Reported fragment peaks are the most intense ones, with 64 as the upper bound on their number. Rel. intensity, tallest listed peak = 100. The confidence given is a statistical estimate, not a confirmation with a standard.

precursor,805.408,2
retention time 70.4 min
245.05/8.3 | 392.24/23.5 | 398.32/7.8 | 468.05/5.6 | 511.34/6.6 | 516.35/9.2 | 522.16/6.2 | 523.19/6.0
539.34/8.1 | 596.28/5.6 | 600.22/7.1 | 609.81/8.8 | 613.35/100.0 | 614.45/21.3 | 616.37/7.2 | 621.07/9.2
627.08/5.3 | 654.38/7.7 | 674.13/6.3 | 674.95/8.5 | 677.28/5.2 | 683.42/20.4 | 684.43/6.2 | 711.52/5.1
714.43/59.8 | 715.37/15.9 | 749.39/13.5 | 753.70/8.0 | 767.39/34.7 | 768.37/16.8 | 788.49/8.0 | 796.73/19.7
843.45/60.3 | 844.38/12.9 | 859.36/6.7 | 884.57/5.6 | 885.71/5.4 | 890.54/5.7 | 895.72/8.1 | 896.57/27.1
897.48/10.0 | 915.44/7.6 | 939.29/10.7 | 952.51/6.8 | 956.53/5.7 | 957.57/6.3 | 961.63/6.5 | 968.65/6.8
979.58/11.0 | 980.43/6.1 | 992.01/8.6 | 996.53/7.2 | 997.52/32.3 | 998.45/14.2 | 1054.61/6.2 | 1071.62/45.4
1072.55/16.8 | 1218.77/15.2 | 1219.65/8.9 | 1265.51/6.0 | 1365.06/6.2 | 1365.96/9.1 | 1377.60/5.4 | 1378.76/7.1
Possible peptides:
  MIFFN(+0.98)LETPGNIGR | firm
Modified residues: deamidation on N5 | Chemical formula: C73H112N18O21S | Bonds covered: 10 of 13 | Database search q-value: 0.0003 | Protein match: Uridylate kinase (pyrH, U1FFM1) | Species: Cutibacterium granulosum | Measured neutral mass: 1608.801 Da | Order not fixed by the main ion series: M1-I2, G10-N11, G13-R14
Identified fragments:
516.35  y5
613.35  y6 +P
714.43  y7 +T
843.45  y8 +E
956.53  y9 +L
1071.62  y10 +N(+0.98)
1218.77  y11 +F
609.81  y11^2
683.42  y12^2 +F
245.05  b2 +MI
392.24  b3 +F
539.34  b4 +F
654.38  b5 +N(+0.98)
767.39  b6 +L
896.57  b7 +E
997.52  b8 +T
1265.51  b11 +PGN
1378.76  b12 +I
596.28  y6-NH3
1054.61  y10-NH3
749.39  b6-H2O
979.58  b8-H2O
511.34  a4
796.73  parent-H2O^2
614.45  y6 iso1
715.37  y7 iso1
768.37  b6 iso1
844.38  y8 iso1
897.48  b7 iso1
998.45  b8 iso1
1072.55  y10 iso1
1219.65  y11 iso1

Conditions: Sample organism: Cutibacterium granulosum DSM 20700. Proteolysis was carried out with trypsin. Measured on Orbitrap Fusion Lumos (CID). Low-resolution MS/MS; allow 0.5 m/z on fragment masses.